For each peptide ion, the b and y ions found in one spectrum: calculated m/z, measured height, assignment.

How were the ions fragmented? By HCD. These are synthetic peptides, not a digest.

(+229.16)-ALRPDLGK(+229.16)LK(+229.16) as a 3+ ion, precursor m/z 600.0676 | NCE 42
285.6999 / 9 = b3(2+)
301.2073 / 48 = b1
376.2757 / 88 = y1
391.7397 / 100 = b5(2+)
414.2914 / 28 = b2
448.2818 / 4 = b6(2+)
452.3232 / 13 = y4(2+)
489.3598 / 31 = y2
508.8653 / 84 = y5(2+)
570.3925 / 26 = b3
614.9051 / 41 = y7(2+)
655.4214 / 18 = b8(2+)
749.4977 / 9 = y9(2+)
782.4722 / 75 = b5
903.6392 / 12 = y4
952.5778 / 6 = b7
1016.7232 / 19 = y5
1228.8030 / 15 = y7

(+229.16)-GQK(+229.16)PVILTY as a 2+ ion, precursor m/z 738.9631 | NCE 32
182.0812 / 3 = y1
283.1288 / 9 = y2
287.1917 / 2 = b1
415.2502 / 3 = b2
435.2841 / 2 = b4(2+)
484.8183 / 52 = b5(2+)
541.3604 / 100 = b6(2+)
597.9023 / 93 = b7(2+)
648.4262 / 48 = b8(2+)
705.4182 / 2 = y6
772.5081 / 8 = b3
968.6293 / 6 = b5
1062.6760 / 1 = y7
1081.7134 / 6 = b6
1194.7975 / 3 = b7

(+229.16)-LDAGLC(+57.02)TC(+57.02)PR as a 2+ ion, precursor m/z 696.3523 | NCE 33
175.1190 / 9 = y1
272.1717 / 20 = y2
343.2543 / 38 = b1
432.2024 / 8 = y3
458.2812 / 100 = b2
529.3184 / 15 = b3
533.2501 / 6 = y4
586.3398 / 20 = b4
693.2807 / 10 = y5
699.4238 / 35 = b5
806.3647 / 5 = y6
859.4545 / 20 = b6
863.3862 / 21 = y7
934.4233 / 83 = y8
960.5022 / 12 = b7
1049.4503 / 39 = y9
1120.5328 / 20 = b8

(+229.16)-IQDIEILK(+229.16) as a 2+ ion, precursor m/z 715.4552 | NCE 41
343.2543 / 62 = b1
376.2757 / 72 = y1
471.3128 / 24 = b2
489.3598 / 43 = y2
586.3398 / 100 = b3
602.4438 / 21 = y3
699.4238 / 20 = b4
731.4865 / 14 = y4
828.4664 / 53 = b5
844.5705 / 14 = y5
941.5505 / 17 = b6
959.5975 / 6 = y6
1054.6345 / 6 = b7
1087.6560 / 6 = y7

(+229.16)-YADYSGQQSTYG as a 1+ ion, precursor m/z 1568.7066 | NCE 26
393.2336 / 16 = b1
464.2707 / 16 = b2
579.2976 / 99 = b3
742.3609 / 40 = b4
829.3929 / 49 = b5
886.4144 / 23 = b6
990.4163 / 11 = y9
1014.4730 / 91 = b7
1142.5316 / 100 = b8
1176.4803 / 6 = y11
1229.5636 / 69 = b9
1330.6113 / 77 = b10
1493.6746 / 96 = b11

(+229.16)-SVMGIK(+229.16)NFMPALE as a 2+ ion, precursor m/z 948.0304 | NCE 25
261.1445 / 3 = y2
317.2022 / 3 = b1
416.2707 / 5 = b2
429.2344 / 30 = y4
537.8409 / 3 = b6(2+)
547.3112 / 5 = b3
560.2748 / 5 = y5
594.8624 / 4 = b7(2+)
604.3326 / 2 = b4
668.3966 / 14 = b8(2+)
717.4167 / 4 = b5
733.9168 / 100 = b9(2+)
782.4432 / 4 = b10(2+)
817.9618 / 39 = b11(2+)
874.5038 / 76 = b12(2+)
1074.6746 / 2 = b6
1178.6440 / 4 = y8
1188.7175 / 2 = b7
1335.7859 / 4 = b8
1348.7496 / 3 = y10
1466.8264 / 19 = b9
1479.7902 / 3 = y11

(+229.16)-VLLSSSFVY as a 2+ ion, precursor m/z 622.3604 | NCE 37
182.0812 / 21 = y1
281.1496 / 11 = y2
329.2386 / 15 = b1
442.3227 / 32 = b2
555.4067 / 64 = b3
642.4388 / 30 = b4
729.4708 / 34 = b5
816.5028 / 100 = b6
963.5712 / 38 = b7
1062.6396 / 2 = b8

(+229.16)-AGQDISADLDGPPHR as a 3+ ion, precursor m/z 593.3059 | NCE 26
175.1190 / 10 = y1
253.6453 / 17 = y4(2+)
282.1561 / 30 = y5(2+)
301.2073 / 2 = b1
312.1779 / 4 = y2
339.6695 / 7 = y6(2+)
396.2116 / 14 = y7(2+)
409.2306 / 14 = y3
453.7250 / 10 = y8(2+)
486.2874 / 13 = b3
489.2436 / 12 = y9(2+)
506.2834 / 30 = y4
532.7596 / 16 = y10(2+)
563.3049 / 70 = y5
589.3016 / 5 = y11(2+)
601.3143 / 100 = b4
678.3318 / 69 = y6
714.3984 / 55 = b5
791.4158 / 20 = y7
801.4304 / 21 = b6
802.3993 / 11 = b14(2+)
872.4675 / 11 = b7
906.4428 / 34 = y8
977.4799 / 19 = y9
987.4944 / 44 = b8
1064.5120 / 31 = y10
1100.5785 / 2 = b9
1215.6055 / 9 = b10
1272.6270 / 6 = b11

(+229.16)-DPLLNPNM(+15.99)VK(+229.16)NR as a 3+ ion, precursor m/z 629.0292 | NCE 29
175.1190 / 19 = y1
289.1619 / 3 = y2
323.7135 / 3 = y3(2+)
345.1971 / 100 = b1
373.2477 / 6 = y4(2+)
442.2499 / 6 = b2
446.7654 / 1 = y5(2+)
552.3133 / 15 = y7(2+)
555.3340 / 27 = b3
609.3347 / 7 = y8(2+)
646.4198 / 2 = y3
665.8768 / 3 = y9(2+)
668.4180 / 27 = b4
745.4882 / 4 = y4
770.9452 / 38 = y11(2+)
782.4610 / 30 = b5
855.9843 / 4 = b11(2+)
993.5566 / 1 = b7
1103.6193 / 3 = y7